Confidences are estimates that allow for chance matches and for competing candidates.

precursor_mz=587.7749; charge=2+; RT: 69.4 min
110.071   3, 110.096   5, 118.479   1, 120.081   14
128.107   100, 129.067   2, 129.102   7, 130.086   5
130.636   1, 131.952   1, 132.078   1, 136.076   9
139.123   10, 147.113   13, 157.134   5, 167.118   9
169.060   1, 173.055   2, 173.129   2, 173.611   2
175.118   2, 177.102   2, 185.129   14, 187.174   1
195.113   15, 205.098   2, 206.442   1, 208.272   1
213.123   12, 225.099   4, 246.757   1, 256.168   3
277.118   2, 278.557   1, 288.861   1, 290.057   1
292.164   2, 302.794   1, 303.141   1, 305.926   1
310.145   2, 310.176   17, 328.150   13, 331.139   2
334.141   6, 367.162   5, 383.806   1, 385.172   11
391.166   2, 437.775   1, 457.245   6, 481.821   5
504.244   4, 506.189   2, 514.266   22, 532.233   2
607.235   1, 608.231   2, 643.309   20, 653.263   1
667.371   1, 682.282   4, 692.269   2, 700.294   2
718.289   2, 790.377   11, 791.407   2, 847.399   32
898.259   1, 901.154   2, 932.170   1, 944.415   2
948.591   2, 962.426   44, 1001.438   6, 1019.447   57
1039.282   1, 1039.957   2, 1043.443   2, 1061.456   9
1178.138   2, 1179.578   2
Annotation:
* 147.113 = y1 +K
* 310.176 = y2 +Y
* 457.245 = y3 +F
* 514.266 = y4 +G
* 643.309 = y5 +E
* 790.377 = y6 +F
* 847.399 = y7 +G
* 962.426 = y8 +D
* 1019.447 = y9 +G
* 213.123 = b2 +(+42.01)-LG
* 328.150 = b3 +D
* 385.172 = b4 +G
* 129.102 = y1-18
* 130.086 = y1-17
* 292.164 = y2-18
* 944.415 = y8-18
* 1001.438 = y9-18
* 195.113 = b2-18
* 367.162 = b4-18
* 700.294 = b7-18
* 128.107 = a1
* 185.129 = a2
* 173.055 = internal GD
* 177.102 = internal GF-28
* 205.098 = internal GF
* 277.118 = internal FE
* 334.141 = internal GFE
* 120.081 = F immonium
* 136.076 = Y immonium
Candidate peptides:
1) (+42.01)-LGDGFEGFYK, probability 0.99
Elemental formula: C56H75N11O17 | Mass error: +0.9 ppm | Intensity explained: 79% | Protein match: Endoplasmic reticulum aminopeptidase 2 (ERAP2, Q6P179) | Residues: 172-181

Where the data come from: Origin (species): Homo sapiens. Enzymatic digestion was performed using trypsin. MS/MS fragmentation: HCD.